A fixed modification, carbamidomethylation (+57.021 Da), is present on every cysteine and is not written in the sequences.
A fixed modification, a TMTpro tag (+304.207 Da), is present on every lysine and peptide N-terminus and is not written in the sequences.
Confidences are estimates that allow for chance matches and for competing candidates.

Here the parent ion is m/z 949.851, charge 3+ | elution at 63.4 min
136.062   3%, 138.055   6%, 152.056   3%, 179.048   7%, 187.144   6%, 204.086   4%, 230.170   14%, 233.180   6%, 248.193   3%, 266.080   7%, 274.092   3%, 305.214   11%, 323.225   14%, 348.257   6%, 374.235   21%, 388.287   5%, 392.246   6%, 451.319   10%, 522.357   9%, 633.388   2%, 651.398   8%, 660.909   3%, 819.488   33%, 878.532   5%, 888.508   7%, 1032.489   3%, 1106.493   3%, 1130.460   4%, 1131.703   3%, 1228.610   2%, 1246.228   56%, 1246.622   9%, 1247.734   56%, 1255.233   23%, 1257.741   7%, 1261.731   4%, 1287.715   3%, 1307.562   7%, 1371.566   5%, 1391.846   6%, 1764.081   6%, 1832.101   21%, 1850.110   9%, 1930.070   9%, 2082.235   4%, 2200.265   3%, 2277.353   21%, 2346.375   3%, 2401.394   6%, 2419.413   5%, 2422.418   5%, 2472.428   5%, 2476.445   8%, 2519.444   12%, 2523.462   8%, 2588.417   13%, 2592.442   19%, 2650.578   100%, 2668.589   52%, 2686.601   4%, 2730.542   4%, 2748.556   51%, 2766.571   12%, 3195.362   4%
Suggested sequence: S[+79.9663]PVKEEAKS[+79.9663]PAEAK
Confidence: 0.90
Formula: C95[13C]28H209N21[15N]8O41P2
Theoretical neutral mass: 2846.5338 Da
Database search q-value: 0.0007
Protein: Neurofilament heavy polypeptide (Nefh, P16884)
Taxon: Rattus norvegicus
Peak assignments:
136.062   3% unassigned, 138.055   6% unassigned, 152.056   3% unassigned, 179.048   7% unassigned, 187.144   6% unassigned, 204.086   4% unassigned, 230.170   14% unassigned, 233.180   6% unassigned, 248.193   3% unassigned, 266.080   7% unassigned, 274.092   3% unassigned, 305.214   11% intact tag, 323.225   14% unassigned, 348.257   6% unassigned, 374.235   21% unassigned, 388.287   5% unassigned, 392.246   6% unassigned, 451.319   10% y1, 522.357   9% y2, 633.388   2% y3-H2O, 651.398   8% y3, 660.909   3% y7-H3PO4 2+, 819.488   33% y5, 878.532   5% unassigned, 888.508   7% y6-H3PO4, 1032.489   3% unassigned, 1106.493   3% unassigned, 1130.460   4% unassigned, 1131.703   3% b5-H3PO4, 1228.610   2% unassigned, 1246.228   56% unassigned, 1246.622   9% unassigned, 1247.734   56% unassigned, 1255.233   23% unassigned, 1257.741   7% unassigned, 1261.731   4% unassigned, 1287.715   3% unassigned, 1307.562   7% unassigned, 1371.566   5% unassigned, 1391.846   6% y8-H3PO4, 1764.081   6% b8-H3PO4, 1832.101   21% unassigned, 1850.110   9% unassigned, 1930.070   9% unassigned, 2082.235   4% y11-H3PO4, 2200.265   3% unassigned, 2277.353   21% unassigned, 2346.375   3% unassigned, 2401.394   6% unassigned, 2419.413   5% unassigned, 2422.418   5% unassigned, 2472.428   5% unassigned, 2476.445   8% unassigned, 2519.444   12% unassigned, 2523.462   8% unassigned, 2588.417   13% unassigned, 2592.442   19% unassigned, 2650.578   100% unassigned, 2668.589   52% unassigned, 2686.601   4% unassigned, 2730.542   4% unassigned, 2748.556   51% unassigned, 2766.571   12% unassigned, 3195.362   4% unassigned

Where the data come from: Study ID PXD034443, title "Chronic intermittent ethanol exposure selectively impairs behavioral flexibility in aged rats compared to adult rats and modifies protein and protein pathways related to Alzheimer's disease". The material is from Rattus norvegicus. Digest: trypsin. What were the spectra measured on? Q Exactive HF.